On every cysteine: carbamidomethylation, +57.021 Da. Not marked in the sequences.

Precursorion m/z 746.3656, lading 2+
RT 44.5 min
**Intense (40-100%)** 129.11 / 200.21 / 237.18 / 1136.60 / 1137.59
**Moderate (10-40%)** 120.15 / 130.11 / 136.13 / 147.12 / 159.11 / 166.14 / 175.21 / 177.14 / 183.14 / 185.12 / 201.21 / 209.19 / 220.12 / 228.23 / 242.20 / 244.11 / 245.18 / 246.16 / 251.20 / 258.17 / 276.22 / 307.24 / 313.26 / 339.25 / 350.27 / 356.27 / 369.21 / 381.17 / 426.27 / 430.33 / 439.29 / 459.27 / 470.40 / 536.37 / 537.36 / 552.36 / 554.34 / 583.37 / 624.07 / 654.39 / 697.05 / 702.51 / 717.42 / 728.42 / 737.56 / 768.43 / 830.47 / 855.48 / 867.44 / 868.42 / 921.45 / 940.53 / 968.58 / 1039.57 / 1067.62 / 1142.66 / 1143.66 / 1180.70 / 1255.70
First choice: NLQPGDVGQYICK [0.99]
Modifications: only the fixed ones; Elemental formula: C64H102N18O21S; Theoretical neutral mass: 1490.7188 Da; Taxon: Exaiptasia diaphana; Precursor neutral mass: 1490.717 Da; Order not shown by the fragments: N1-L2, G5-D6, G8-Q9, Y10-I11
Peaks accounted for:
y1-H2O	129.11
Y immonium	136.13
y1	147.12
a2	200.21
b2	228.23
y2	307.24
b3-NH3	339.25
b3	356.27
y4	583.37
p-H2O^2+	737.56
y6	768.43
y7	867.44
y7 iso1	868.42
y9	1039.57
y10	1136.60
y10 iso1	1137.59

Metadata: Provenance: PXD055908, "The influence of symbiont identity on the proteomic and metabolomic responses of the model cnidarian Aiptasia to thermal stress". In terms of species, the sample is from Exaiptasia diaphana. Protease: trypsin. Instrument: Orbitrap Fusion Lumos; fragmentation: HCD. Fragment tolerance: 0.5 m/z.